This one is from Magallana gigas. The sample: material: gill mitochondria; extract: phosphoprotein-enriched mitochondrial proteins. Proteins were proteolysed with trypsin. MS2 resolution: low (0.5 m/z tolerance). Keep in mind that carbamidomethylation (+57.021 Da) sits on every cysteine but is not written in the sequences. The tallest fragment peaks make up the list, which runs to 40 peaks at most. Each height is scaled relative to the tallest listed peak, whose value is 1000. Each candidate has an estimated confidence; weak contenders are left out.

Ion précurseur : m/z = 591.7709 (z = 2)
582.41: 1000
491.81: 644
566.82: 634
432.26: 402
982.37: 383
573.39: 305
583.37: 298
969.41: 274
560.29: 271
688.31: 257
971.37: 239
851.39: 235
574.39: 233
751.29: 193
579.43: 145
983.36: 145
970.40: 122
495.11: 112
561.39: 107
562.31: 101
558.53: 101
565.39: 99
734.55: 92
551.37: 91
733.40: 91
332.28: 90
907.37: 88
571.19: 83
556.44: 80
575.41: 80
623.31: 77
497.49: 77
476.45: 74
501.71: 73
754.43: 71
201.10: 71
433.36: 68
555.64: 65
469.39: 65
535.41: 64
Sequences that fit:
- TVMYQQPCR - near certain
Calculated monoisotopic mass: 1181.5321 Da
Intensity explained: 54%
Neutral mass: 1181.527 Da
Order not fixed by the main ion series: T1-V2, P7-R9
Identified fragments:
m/z 201.10: b2
m/z 332.28: b3
m/z 432.26: y3
m/z 433.36: y3 M+1
m/z 491.81: y7++
m/z 495.11: b4
m/z 560.29: y4
m/z 561.39: y4 M+1
m/z 582.41: precursor-H2O++
m/z 623.31: b5
m/z 688.31: y5
m/z 733.40: b6-H2O
m/z 751.29: b6
m/z 851.39: y6
m/z 982.37: y7
m/z 983.36: y7 M+1